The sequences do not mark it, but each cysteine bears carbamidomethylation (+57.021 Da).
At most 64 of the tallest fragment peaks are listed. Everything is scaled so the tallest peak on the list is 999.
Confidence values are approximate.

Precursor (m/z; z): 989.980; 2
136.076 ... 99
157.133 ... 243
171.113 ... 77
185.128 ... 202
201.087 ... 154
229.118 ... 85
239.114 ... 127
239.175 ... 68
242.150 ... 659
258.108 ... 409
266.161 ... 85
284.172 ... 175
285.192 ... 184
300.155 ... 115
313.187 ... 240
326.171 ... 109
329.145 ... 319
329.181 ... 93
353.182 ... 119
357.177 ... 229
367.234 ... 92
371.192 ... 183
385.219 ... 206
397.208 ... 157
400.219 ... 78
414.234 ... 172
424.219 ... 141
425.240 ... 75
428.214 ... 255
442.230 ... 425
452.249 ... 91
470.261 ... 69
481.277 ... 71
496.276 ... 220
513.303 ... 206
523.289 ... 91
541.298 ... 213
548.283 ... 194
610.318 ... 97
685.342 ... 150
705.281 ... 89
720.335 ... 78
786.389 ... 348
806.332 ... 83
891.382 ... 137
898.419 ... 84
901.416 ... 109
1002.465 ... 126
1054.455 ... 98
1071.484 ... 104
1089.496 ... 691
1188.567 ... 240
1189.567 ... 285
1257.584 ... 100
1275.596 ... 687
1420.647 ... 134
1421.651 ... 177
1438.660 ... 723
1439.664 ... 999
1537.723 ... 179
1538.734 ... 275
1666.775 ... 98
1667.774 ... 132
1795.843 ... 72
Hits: {"ALGAEVYSVSTDTHYTHK": 0.99}
Modifications: none
From protein: Alkyl hydroperoxide reductase C (Cthe_1965, A3DGV4)
Residues: 63-80
Protein's organism: Acetivibrio thermocellus
Order taken from the database: A1-L2, H17-K18
Ion assignments:
1439.664  y12 isotope
1438.660  y12
1089.496  y9
1275.596  y11
242.150  b3
442.230  b5
258.108  internal-GAE
786.389  y6
1189.567  y10 isotope
1538.734  y13 isotope
157.133  a2
313.187  b4
1188.567  y10
357.177  internal-GAEV
541.298  b6
385.219  y3
513.303  a6
185.128  b2
548.283  y4
285.192  a4
371.192  internal-LGAE
1537.723  y13
1421.651  y12-H2O isotope
284.172  y2
414.234  a5
201.087  internal-AE
685.342  y5
424.219  b5-H2O
1420.647  y12-H2O
1667.774  y14 isotope
239.114  internal-TH
1002.465  y8
300.155  internal-AEV
901.416  y7
1071.484  y9-H2O
1257.584  y11-H2O
136.076  imm Y
1666.775  y14
523.289  b6-H2O
266.161  y2-H2O
229.118  internal-EV
171.113  internal-LG

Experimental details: Recorded for this sample: organism: SEM1b microbial consortium (Ruminiclostridium thermocellum, Coprothermobacter proteolyticus, Methanothermobacter thermautotrophicus and others); material: cells from culture; medium: spruce cellulose medium; time: 13 h. enzyme=trypsin. The fragmentation method was HCD, and the measurements were made on Q Exactive.